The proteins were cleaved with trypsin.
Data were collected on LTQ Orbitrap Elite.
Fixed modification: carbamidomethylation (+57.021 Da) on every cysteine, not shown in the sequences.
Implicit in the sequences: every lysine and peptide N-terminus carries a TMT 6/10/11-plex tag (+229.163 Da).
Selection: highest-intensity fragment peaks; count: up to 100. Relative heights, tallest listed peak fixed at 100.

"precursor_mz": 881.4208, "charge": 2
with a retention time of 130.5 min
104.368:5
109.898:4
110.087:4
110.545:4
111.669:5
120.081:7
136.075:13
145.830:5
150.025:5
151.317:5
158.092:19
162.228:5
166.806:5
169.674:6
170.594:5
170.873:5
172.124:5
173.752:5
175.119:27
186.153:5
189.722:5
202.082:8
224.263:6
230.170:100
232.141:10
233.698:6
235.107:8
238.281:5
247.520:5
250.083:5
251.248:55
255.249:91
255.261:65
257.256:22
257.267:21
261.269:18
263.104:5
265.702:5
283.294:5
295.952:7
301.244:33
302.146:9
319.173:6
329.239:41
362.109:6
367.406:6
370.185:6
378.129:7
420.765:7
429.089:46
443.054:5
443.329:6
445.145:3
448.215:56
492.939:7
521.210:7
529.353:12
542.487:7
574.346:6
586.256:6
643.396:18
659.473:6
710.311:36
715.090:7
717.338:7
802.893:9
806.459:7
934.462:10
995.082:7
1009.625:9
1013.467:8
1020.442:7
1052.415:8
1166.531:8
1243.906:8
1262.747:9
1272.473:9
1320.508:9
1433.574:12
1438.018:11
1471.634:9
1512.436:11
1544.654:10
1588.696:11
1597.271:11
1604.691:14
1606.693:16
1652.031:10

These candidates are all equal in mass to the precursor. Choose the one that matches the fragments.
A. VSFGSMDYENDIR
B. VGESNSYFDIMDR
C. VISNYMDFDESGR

C
The b and y ions that match come to 3 for A, 3 for B and 10 for C.

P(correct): 99%
Marked peaks: 230.170 intact tag; 448.215 y4; 329.239 b1; 710.311 y6; 301.244 a1; 175.119 y1; 158.092 y1-NH3; 643.396 b4; 136.075 imm. Y; 529.353 b3; 232.141 y2; 1320.508 y11; 302.146 y3-NH3; 806.459 b5; 378.129 int DFD; 120.081 imm. F; 319.173 y3